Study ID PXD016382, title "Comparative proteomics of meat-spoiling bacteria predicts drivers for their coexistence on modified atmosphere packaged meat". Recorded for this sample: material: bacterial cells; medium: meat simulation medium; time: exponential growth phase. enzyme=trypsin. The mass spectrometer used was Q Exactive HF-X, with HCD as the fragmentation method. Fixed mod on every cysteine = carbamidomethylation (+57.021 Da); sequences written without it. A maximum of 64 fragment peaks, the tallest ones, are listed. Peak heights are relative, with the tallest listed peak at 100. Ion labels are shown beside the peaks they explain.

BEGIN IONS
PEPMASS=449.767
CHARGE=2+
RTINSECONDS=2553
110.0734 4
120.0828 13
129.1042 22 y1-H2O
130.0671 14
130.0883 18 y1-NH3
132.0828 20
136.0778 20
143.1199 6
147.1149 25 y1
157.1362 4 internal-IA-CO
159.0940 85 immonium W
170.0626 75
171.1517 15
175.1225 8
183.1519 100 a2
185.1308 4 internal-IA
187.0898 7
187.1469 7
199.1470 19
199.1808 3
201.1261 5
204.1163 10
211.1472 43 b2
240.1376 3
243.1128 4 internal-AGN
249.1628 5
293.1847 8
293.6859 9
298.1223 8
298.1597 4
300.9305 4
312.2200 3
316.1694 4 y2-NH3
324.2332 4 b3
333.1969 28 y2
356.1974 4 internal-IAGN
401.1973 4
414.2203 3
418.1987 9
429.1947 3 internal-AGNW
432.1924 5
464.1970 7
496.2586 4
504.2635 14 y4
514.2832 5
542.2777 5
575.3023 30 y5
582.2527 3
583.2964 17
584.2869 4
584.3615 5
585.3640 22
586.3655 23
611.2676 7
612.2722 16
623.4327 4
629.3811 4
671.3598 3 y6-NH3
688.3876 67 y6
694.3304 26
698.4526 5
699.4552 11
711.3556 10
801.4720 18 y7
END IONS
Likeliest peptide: PIIAGNWK, probability 99%
Molecular formula: C43H67N11O10; Explained intensity: 51%; Cleavages seen: 6 of 7; Order taken from the database: G5-N6